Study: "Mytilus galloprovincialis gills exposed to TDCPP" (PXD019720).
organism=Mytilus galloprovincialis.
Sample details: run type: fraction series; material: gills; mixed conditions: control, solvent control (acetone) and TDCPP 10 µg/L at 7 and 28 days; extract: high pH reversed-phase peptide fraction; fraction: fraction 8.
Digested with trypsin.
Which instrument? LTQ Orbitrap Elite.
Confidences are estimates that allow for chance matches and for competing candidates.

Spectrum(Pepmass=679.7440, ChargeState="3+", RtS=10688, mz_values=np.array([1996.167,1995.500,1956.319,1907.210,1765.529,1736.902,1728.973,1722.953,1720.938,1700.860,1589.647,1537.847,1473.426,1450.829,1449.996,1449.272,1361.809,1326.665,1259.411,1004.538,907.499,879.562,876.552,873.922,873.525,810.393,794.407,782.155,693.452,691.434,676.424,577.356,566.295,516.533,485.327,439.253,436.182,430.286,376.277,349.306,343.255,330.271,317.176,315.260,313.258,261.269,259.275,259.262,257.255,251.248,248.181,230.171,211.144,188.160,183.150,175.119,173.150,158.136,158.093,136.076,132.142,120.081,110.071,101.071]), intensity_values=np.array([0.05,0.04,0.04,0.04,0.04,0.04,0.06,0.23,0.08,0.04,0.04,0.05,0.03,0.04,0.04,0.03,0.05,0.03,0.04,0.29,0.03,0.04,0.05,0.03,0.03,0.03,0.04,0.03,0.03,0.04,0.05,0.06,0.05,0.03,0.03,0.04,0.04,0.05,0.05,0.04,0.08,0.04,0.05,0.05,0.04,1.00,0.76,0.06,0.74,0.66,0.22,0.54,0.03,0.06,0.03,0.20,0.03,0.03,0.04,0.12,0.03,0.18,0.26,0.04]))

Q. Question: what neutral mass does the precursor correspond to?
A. Mass (neutral) 2036.210 Da, computed as (m/z − 1.00728) × 3.

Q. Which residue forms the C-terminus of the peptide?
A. The residue is arginine (R).

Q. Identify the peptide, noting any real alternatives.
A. [TMT6plex]-ISFVK[TMT6plex]PLVELYDR 99%

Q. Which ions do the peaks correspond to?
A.
120.08,imm. F
136.08,imm. Y
158.09,y1-NH3
175.12,y1
230.17,whole tag
315.26,a1
343.26,b1
430.29,b2
436.18,y3-NH3
566.30,y4
577.36,b3
676.42,b4
794.41,y6
907.50,y7
1004.54,y8
1361.81,y9

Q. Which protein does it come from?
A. Uncharacterized protein (MGAL_10B001525, A0A8B6HUG5), residues 144 to 156.

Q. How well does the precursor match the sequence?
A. m/z calculated: 679.7431. Resulting error: +1.3 ppm.